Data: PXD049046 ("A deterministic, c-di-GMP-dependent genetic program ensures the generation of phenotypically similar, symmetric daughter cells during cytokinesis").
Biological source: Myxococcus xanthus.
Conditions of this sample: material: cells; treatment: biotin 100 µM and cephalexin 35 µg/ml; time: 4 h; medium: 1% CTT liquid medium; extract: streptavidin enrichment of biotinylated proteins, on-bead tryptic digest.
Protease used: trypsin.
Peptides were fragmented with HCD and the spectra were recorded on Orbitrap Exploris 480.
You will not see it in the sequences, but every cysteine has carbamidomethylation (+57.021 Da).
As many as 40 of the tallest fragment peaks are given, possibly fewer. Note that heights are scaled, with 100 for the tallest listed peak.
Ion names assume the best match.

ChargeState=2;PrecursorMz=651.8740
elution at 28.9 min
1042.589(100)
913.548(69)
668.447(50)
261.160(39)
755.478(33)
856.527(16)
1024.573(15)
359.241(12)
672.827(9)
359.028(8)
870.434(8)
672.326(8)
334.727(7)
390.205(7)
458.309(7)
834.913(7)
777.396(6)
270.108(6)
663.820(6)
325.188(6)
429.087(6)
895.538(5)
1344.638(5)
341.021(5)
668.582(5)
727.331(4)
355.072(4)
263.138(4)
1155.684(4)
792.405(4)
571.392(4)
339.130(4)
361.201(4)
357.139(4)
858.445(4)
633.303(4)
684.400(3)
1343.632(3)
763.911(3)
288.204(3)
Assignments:
* 1042.589 = y10
* 913.548 = y9
* 668.447 = y6
* 261.160 = b2
* 755.478 = y7
* 856.527 = y8
* 1024.573 = y10-H2O
* 359.241 = y3
* 334.727 = y6^2
* 390.205 = b3
* 458.309 = y4
* 895.538 = y9-H2O
* 1155.684 = y11
* 571.392 = y5
* 288.204 = y2
Suggested sequence: FLEGTSPLVALR
Reliability: near certain
Monoisotopic mass: 1301.7343 Da
Explained intensity: 74%
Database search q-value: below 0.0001